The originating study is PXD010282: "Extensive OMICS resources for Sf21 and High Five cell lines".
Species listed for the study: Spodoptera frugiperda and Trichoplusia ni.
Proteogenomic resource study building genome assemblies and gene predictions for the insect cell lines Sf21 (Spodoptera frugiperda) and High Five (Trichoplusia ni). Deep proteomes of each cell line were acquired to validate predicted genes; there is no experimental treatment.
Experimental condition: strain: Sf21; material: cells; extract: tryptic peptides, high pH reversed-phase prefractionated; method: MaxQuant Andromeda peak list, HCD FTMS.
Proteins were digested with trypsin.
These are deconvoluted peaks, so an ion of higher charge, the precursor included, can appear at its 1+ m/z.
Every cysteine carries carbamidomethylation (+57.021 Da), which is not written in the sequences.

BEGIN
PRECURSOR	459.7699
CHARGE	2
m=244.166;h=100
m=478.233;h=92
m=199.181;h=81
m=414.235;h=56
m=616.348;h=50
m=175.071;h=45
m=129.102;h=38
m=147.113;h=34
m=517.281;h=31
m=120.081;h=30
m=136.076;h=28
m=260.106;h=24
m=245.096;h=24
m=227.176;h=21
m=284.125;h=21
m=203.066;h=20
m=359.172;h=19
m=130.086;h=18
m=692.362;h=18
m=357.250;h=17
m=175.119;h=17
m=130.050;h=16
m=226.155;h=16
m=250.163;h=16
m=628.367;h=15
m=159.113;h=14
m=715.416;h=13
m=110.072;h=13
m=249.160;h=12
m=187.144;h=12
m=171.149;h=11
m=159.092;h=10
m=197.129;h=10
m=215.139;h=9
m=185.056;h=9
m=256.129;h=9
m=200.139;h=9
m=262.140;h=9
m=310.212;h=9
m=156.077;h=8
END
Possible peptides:
1. LLTLPM[+15.9949]SK 80%
2. LLTIPM[+15.9949]SK 10%
Neutral mass: 917.525 Da
Peak identities (best match):
- y1-H2O, 129.10
- y1-NH3, 130.09
- y1, 147.11
- a2, 199.18
- b2, 227.18
- b3-H2O, 310.21
- y4-CH4SO, 414.24
- y4, 478.23
- y6-CH4SO, 628.37
- y6, 692.36